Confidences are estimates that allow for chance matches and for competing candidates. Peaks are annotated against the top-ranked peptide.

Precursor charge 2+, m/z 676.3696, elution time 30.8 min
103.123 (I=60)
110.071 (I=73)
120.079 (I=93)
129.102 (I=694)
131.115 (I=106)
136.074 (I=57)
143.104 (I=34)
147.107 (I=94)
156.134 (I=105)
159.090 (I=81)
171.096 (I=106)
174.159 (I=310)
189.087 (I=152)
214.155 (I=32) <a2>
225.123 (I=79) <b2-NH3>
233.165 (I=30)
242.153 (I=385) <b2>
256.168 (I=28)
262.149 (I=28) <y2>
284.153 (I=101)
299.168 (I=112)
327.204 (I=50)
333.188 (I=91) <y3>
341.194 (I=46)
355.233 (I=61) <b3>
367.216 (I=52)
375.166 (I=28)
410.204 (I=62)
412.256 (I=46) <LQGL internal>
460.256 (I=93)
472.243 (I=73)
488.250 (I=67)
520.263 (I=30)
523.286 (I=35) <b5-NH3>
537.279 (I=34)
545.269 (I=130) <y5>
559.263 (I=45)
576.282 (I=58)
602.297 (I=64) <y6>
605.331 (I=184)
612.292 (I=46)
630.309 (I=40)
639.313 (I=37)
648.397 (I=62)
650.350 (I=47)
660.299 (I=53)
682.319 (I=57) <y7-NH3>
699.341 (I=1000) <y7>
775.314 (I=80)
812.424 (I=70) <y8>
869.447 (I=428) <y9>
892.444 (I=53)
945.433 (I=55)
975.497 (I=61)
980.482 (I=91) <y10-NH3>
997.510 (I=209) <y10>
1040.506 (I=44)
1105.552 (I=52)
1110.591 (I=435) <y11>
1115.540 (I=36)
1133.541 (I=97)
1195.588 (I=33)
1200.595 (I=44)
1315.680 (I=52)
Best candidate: IQLQGLPGPDASR
Probability: 0.99
Calculated monoisotopic mass: 1350.7256 Da; Backbone bonds with an ion: 9 of 12; Observed mass: 1350.725 Da; Stretches of unproven order: I1-Q2, P9-D10, S12-R13

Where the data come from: Proteins were digested with trypsin.